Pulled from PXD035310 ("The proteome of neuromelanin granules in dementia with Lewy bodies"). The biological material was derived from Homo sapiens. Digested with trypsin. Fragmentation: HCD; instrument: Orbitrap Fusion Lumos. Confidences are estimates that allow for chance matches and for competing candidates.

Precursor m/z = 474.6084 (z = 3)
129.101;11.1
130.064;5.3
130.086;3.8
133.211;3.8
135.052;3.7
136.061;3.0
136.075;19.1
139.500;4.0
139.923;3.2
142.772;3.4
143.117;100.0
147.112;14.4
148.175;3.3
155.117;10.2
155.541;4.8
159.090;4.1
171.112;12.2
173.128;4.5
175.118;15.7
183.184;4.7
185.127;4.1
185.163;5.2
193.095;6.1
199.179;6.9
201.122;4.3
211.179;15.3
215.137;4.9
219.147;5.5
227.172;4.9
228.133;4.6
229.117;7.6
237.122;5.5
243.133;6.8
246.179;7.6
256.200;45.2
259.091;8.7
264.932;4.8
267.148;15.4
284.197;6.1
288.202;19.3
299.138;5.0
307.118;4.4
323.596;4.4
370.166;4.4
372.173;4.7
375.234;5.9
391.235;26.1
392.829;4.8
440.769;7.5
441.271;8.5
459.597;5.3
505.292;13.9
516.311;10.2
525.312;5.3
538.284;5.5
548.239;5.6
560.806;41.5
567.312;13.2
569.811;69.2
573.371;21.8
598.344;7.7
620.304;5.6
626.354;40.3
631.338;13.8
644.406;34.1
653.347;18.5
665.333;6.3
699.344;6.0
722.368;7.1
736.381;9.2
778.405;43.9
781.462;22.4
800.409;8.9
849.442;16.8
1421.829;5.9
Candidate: [Carbamidomethyl]-LIEEVHAVVTVR
Match confidence: probable
Bonds covered: 9 of 11
Protein match: AP-2 complex subunit sigma (AP2S1, P53680)
Organism: Homo sapiens
Neutral mass: 1420.803 Da
Annotated peaks: 143.117 = a1, 171.112 = b1, 173.128 = VT-CO internal, 175.118 = y1, 201.122 = VT internal, 215.137 = IE-CO internal, 229.117 = EV internal, 243.133 = IE internal, 256.200 = a2, 259.091 = EE internal, 284.197 = b2, 372.173 = IEE internal, 375.234 = y3, 391.235 = y7(2+), 440.769 = y8(2+), 505.292 = y9(2+), 560.806 = y10-H2O(2+), 569.811 = y10(2+), 573.371 = y5, 626.354 = y11(2+), 644.406 = y6, 778.405 = b6, 781.462 = y7, 849.442 = b7